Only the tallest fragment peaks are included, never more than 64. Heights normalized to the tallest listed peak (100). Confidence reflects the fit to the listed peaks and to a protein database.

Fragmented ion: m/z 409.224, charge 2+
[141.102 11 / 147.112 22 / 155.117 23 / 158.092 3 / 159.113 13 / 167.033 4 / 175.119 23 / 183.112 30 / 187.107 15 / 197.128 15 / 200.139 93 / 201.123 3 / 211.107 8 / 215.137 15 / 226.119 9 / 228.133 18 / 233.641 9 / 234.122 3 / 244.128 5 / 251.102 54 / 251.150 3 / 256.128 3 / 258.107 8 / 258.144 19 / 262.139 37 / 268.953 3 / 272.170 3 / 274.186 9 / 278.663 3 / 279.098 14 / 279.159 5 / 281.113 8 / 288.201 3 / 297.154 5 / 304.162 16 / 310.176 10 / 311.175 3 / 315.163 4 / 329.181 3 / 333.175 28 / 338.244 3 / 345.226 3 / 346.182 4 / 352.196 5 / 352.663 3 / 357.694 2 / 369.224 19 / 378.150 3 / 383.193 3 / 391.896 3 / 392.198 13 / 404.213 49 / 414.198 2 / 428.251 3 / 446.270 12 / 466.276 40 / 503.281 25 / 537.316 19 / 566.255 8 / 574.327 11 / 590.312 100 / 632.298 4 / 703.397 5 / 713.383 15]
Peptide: NLSVAADK
Match probability: 99%
Close rivals: -
PTMs: none
Chemical formula: C34H60N10O13
Intensity explained: 53%
Protein: Tyrosine-protein kinase (Jak1, A6JRN2)
Location: 768-775
Protein's organism: Rattus norvegicus
Neutral mass: 816.433 Da
Ions assigned:
147.112: y1
262.139: y2
333.175: y3
404.213: y4
503.281: y5
590.312: y6
703.397: y7
228.133: b2
315.163: b3
244.128: y2-H2O
211.107: b2-NH3
297.154: b3-H2O
200.139: a2
159.113: internal SV-CO
183.112: internal LS-H2O
187.107: internal SV
201.123: internal LS
258.107: internal AAD
258.144: internal SVA
329.181: internal SVAA

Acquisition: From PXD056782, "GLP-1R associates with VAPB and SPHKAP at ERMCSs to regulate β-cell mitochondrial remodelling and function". Species of origin: Rattus norvegicus. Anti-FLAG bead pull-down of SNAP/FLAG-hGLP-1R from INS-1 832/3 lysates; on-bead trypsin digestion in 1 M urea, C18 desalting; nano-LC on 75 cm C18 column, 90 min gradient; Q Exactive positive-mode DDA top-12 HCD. Sample details: material: beta cell line (insulinoma cells); extract: anti-FLAG co-immunoprecipitate, on-bead tryptic digest. Peptides were generated by digestion with trypsin. MS2 spectra: HCD, acquired on Q Exactive.